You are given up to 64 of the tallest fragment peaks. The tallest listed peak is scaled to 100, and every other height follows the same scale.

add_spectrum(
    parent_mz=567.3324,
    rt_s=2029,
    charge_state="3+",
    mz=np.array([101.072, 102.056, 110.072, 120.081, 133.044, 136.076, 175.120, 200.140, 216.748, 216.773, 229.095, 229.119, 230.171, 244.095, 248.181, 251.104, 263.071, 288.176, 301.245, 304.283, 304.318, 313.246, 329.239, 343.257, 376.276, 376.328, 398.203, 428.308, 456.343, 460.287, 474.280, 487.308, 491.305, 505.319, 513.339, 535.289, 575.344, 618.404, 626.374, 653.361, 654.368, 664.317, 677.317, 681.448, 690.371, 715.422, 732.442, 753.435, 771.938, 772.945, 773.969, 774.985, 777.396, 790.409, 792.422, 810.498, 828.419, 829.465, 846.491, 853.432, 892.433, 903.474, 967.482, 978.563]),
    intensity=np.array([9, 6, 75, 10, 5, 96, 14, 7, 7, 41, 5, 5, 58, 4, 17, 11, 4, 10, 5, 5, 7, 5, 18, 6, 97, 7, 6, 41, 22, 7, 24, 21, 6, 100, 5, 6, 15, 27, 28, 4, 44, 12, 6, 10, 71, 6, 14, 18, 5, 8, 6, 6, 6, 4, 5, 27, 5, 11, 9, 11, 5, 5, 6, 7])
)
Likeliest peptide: [+229.1629]-LLPQEHVYDK[+229.1629] 99%
PTMs: a TMT 6/10/11-plex tag on the N-terminus and a TMT 6/10/11-plex tag on K10
Formula: C73[13C]8H128N16[15N]2O21
Share of listed intensity explained: 43%
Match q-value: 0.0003
Source protein: BBSome complex member BBS5 (Bbs5, A0ABK0L514)
Protein positions: 154-163
Taxon: Rattus norvegicus
Assignments:
101.07: imm Q
102.06: imm E
110.07: imm H
136.08: imm Y
230.17: whole tag
343.26: b1
376.28: y1
456.34: b2
474.28: b6++
491.31: y2
654.37: y3
681.45: b4
753.44: y4
810.50: b5
Probable second peptide in the scan: [+229.1629]-VVM[+15.9949]DYNNLEK[+229.1629] (3+, m/z 566.98): b2 428.31, y2 505.32, b3 575.34, y3 618.40, b4 690.37, y4 732.44, y5 846.49, b5 853.43, b6 967.48

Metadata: The analysed material came from Rattus norvegicus. Conditions of this sample: material: adenohypophysis; multiplexed conditions: negative control and GnRH (gonadorelin) treated. enzyme=trypsin. The spectra come from Q Exactive HF, and fragmentation was by HCD.